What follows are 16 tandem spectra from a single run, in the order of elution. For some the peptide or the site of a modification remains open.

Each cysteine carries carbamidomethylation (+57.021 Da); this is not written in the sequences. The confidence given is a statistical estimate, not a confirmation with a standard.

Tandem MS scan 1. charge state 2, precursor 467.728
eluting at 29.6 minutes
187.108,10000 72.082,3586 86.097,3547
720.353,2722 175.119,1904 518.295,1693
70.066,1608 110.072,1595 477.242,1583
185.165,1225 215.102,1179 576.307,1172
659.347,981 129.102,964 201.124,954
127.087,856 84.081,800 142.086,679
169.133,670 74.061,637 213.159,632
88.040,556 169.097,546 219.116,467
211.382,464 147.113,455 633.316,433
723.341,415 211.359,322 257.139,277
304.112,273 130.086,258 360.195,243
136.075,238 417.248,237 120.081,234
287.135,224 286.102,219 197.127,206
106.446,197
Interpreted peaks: 175.119 (y1), 417.248 (y3), 518.295 (y4), 633.316 (y5), 720.353 (y6), 215.102 (b2), 287.135 (y2-NH3), 88.040 (a1), 187.108 (a2), 286.102 (SDT-H2O internal), 304.112 (SDT internal), 72.082 (immonium V), 74.061 (immonium T), 86.097 (immonium L/I)
Top candidate: DVSDTIER 0.85

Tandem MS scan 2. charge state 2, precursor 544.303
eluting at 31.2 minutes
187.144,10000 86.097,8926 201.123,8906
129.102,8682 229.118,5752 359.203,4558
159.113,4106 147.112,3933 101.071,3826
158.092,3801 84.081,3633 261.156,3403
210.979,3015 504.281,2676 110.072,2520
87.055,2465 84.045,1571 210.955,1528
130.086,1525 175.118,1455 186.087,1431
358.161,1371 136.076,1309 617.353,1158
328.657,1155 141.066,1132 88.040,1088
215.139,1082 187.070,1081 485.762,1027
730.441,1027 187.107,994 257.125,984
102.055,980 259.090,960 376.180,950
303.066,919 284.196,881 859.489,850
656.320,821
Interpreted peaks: 147.112 (y1), 261.156 (y2), 376.180 (y3), 504.281 (y4), 617.353 (y5), 730.441 (y6), 859.489 (y7), 229.118 (b2), 358.161 (b3), 129.102 (y1-H2O), 130.086 (y1-NH3), 485.762 (y8-H2O^2), 201.123 (a2), 84.045 (immonium E-H2O), 84.081 (immonium K-NH3), 86.097 (immonium L/I), 87.055 (immonium N), 88.040 (immonium D), 102.055 (immonium E)
Top candidate: VEELLKDNK 0.99

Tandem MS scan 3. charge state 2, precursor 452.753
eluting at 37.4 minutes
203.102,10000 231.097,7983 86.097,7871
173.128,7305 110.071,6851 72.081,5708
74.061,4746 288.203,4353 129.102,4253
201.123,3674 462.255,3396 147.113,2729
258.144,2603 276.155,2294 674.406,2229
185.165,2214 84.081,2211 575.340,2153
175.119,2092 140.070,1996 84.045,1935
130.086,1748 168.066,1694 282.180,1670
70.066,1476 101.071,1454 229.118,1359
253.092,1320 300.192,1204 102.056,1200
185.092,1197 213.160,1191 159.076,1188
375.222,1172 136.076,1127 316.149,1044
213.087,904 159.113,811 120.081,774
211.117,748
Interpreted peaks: nothing assigned
Top candidate: no peptide assigned

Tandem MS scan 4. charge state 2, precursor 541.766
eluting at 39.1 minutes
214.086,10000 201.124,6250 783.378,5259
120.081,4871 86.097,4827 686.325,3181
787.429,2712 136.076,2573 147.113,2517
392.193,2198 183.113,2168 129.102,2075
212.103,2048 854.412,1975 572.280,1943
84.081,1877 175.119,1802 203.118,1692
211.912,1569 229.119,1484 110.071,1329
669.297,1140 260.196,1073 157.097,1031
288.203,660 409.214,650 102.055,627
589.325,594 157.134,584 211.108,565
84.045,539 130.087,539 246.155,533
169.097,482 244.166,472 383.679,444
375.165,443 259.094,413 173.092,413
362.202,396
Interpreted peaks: 175.119 (y1), 246.155 (y2), 409.214 (y3), 572.280 (y4), 686.325 (y5), 783.378 (y6), 392.193 (y6^2), 854.412 (y7), 229.119 (b2), 669.297 (y5-NH3), 383.679 (y6-NH3^2), 211.108 (b2-H2O), 102.055 (a1), 201.124 (a2), 169.097 (AP internal), 212.103 (PN internal), 375.165 (PNY internal), 84.045 (immonium E-H2O), 136.076 (immonium Y)
Top candidate: EVAPNYYAR 0.99

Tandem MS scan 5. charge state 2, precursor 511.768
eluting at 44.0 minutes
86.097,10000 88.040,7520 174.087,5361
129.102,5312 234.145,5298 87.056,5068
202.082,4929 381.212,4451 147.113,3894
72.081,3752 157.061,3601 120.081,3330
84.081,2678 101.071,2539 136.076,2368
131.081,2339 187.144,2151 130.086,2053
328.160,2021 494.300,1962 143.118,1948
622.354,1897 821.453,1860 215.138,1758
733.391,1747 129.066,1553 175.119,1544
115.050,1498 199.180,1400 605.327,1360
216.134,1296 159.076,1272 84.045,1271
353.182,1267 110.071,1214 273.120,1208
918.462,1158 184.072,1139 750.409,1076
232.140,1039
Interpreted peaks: 147.113 (y1), 234.145 (y2), 381.212 (y3), 494.300 (y4), 622.354 (y5), 750.409 (y6), 821.453 (y7), 202.082 (b2), 273.120 (b3), 129.102 (y1-H2O), 130.086 (y1-NH3), 216.134 (y2-H2O), 605.327 (y5-NH3), 733.391 (y6-NH3), 184.072 (b2-H2O), 87.056 (a1), 174.087 (a2), 131.081 (SA-CO internal), 159.076 (SA internal), 328.160 (AQQ internal), 84.045 (immonium Q-NH3), 84.081 (immonium K-NH3), 86.097 (immonium L/I), 101.071 (immonium Q), 120.081 (immonium F)
Top candidate: NSAQQLFSK 0.99

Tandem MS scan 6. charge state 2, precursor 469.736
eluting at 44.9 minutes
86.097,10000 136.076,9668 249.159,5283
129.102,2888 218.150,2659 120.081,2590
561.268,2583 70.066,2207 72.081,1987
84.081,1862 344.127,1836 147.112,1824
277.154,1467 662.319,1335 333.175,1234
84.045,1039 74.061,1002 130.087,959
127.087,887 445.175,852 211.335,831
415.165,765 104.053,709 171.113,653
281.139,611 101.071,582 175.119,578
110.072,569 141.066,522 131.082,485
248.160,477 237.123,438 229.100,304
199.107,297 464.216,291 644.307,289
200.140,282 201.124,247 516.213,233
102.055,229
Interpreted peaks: 147.112 (y1), 218.150 (y2), 333.175 (y3), 464.216 (y4), 561.268 (y5), 281.139 (y5^2), 662.319 (y6), 277.154 (b2), 129.102 (y1-H2O), 130.087 (y1-NH3), 200.140 (y2-H2O), 201.124 (y2-NH3), 644.307 (y6-H2O), 249.159 (a2), 171.113 (TP-CO internal), 199.107 (TP internal), 229.100 (PM internal), 344.127 (PMD internal), 415.165 (PMDA internal), 445.175 (TPMD internal), 70.066 (immonium P), 74.061 (immonium T), 84.081 (immonium K-NH3), 86.097 (immonium L/I), 104.053 (immonium M), 136.076 (immonium Y)
Top candidate: LYTPMDAK 0.98

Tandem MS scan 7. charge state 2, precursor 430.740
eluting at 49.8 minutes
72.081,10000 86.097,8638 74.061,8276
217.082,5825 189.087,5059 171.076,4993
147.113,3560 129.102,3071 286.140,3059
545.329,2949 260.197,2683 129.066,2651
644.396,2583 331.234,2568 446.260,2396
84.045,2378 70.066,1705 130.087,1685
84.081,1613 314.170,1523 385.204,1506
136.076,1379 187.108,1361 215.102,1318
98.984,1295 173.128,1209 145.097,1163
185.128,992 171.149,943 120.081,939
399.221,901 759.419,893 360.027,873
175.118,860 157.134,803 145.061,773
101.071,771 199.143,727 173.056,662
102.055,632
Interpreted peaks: 147.113 (y1), 260.197 (y2), 331.234 (y3), 446.260 (y4), 545.329 (y5), 644.396 (y6), 759.419 (y7), 217.082 (b2), 129.102 (y1-H2O), 130.087 (y1-NH3), 74.061 (a1), 189.087 (a2), 157.134 (AL-CO internal), 171.149 (VV-CO internal), 185.128 (AL internal), 187.108 (DV-CO internal), 199.143 (VV internal), 215.102 (DV internal), 286.140 (VDA internal), 314.170 (DVV internal), 399.221 (VDAL internal), 72.081 (immonium V), 84.081 (immonium K-NH3), 86.097 (immonium L/I)
Top candidate: TDVVDALK 0.99

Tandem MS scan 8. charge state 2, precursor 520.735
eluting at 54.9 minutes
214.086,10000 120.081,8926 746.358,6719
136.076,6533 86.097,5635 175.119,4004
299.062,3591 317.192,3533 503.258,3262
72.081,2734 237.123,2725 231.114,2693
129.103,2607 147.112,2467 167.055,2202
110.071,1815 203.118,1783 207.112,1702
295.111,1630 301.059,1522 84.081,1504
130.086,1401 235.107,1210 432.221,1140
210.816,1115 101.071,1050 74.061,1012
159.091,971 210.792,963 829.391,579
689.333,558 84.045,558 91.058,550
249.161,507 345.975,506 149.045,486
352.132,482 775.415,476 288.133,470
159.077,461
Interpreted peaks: nothing assigned
Top candidate: no reliable match

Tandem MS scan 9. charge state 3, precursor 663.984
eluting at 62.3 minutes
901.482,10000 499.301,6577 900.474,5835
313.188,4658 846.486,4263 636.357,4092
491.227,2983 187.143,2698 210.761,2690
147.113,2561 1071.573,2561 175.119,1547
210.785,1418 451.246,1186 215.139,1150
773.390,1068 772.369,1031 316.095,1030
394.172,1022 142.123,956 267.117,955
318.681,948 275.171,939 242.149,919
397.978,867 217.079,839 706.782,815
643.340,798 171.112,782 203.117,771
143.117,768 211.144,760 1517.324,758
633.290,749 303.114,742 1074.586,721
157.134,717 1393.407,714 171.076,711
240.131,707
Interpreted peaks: 175.119 (y1), 499.301 (y4), 636.357 (y5), 318.681 (y5^2), 846.486 (y7), 1074.586 (y9), 643.340 (y11^2)
Top candidate: QWM[Oxidation]ENPNNNPIHPNLR 0.90

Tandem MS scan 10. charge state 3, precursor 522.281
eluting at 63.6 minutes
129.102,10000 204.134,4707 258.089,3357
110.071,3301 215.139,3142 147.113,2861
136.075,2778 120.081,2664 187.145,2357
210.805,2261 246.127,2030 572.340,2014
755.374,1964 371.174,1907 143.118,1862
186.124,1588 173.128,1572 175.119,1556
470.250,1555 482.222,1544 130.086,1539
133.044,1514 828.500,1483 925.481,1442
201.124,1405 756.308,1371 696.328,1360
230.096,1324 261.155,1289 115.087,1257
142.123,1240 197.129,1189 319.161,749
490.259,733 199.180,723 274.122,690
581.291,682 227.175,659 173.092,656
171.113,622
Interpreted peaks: 147.113 (y1), 204.134 (y2), 490.259 (y5), 755.374 (y7), 925.481 (y9), 470.250 (y13^3), 130.086 (y1-NH3), 186.124 (y2-H2O), 129.102 (a2), 371.174 (PCL internal), 110.071 (immonium H), 133.044 (immonium C(cam))
Top candidate: GVPCLIAVHQNATGK 0.90

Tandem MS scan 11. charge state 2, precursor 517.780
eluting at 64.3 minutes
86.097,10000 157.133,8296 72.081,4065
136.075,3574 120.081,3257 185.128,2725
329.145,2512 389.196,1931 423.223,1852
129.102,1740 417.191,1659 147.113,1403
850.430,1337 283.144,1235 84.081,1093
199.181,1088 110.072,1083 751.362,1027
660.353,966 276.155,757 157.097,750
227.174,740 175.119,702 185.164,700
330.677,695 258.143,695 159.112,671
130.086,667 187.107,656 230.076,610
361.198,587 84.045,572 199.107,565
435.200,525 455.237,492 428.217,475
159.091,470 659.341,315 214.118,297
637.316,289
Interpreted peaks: 147.113 (y1), 276.155 (y2), 423.223 (y3), 637.316 (y5), 751.362 (y6), 850.430 (y7), 185.128 (b2), 129.102 (y1-H2O), 130.086 (y1-NH3), 258.143 (y2-H2O), 157.133 (a2), 214.118 (VN internal), 230.076 (ND internal), 329.145 (VND internal), 428.217 (VNDV internal), 72.081 (immonium V), 84.045 (immonium E-H2O), 84.081 (immonium K-NH3), 86.097 (immonium L/I), 120.081 (immonium F)
Top candidate: AIVNDVFEK 0.95

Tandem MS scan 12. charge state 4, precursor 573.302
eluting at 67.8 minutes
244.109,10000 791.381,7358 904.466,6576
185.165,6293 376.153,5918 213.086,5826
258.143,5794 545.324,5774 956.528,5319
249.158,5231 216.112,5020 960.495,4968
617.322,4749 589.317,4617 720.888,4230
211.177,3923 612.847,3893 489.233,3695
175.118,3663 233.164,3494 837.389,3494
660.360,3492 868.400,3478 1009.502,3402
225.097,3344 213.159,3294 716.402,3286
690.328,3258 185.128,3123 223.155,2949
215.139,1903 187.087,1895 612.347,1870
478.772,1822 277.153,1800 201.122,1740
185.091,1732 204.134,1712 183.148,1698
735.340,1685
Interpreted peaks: 660.360 (y6), 1009.502 (y9), 617.322 (b5), 716.402 (b6), 258.143 (y2-NH3), 244.109 (b4-NH3^2)
Top candidate: KPDYLVVSHLEPDHASNIQK 0.60

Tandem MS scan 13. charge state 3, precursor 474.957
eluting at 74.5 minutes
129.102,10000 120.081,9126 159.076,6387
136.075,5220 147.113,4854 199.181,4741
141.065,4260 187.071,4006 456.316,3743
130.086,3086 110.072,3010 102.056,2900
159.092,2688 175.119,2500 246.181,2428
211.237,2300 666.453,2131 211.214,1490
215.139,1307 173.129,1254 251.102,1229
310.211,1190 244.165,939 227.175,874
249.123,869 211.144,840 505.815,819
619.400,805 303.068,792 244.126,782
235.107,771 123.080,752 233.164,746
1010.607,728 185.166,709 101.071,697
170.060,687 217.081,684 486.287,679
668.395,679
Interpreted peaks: 147.113 (y1), 246.181 (y2), 456.316 (y4), 666.453 (y6), 505.815 (y9^2), 187.071 (b2), 129.102 (y1-H2O), 130.086 (y1-NH3), 159.076 (a2), 310.211 (PIV internal), 102.056 (immonium E)
Top candidate: GELITDKPIPIVK 0.98

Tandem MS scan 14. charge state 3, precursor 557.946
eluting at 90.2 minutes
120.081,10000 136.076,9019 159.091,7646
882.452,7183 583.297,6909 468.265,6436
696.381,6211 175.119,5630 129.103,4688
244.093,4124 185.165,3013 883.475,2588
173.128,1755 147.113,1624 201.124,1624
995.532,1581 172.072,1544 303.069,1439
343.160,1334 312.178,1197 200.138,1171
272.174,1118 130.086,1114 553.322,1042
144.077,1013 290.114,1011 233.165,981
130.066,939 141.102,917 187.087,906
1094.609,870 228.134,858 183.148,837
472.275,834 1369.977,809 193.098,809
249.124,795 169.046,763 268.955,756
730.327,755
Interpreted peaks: nothing assigned
Top candidate: no confident match

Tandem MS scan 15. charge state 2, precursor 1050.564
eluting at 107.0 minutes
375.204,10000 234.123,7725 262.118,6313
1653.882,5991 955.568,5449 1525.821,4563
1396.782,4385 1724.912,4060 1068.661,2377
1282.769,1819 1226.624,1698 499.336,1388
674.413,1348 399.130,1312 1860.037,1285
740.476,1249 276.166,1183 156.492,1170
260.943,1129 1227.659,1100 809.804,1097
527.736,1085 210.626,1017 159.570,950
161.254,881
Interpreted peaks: nothing assigned
Top candidate: unknown

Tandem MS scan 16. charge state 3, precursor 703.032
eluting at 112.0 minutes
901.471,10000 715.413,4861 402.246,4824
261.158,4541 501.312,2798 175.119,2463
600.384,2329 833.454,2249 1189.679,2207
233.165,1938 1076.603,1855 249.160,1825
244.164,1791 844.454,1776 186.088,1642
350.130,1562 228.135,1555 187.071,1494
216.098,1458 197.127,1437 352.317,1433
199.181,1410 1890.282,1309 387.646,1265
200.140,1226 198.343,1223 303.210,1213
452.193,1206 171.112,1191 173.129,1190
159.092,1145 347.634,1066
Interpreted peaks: 175.119 (y1), 402.246 (y4), 501.312 (y5), 600.384 (y6), 715.413 (y7), 844.454 (y8), 901.471 (y9), 171.112 (b2), 186.088 (NA internal), 187.071 (GE internal), 200.140 (LN-CO internal), 228.135 (LN internal), 233.165 (IF-CO internal), 261.158 (IF internal)
Top candidate: GIFGEYLLNAQGEDVVAGVR 0.90

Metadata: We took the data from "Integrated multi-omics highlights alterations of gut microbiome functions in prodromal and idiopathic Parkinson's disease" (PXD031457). Sample details: organism: human gut metagenome; material: feces. The digest was prepared with trypsin. Which instrument? Q Exactive HF.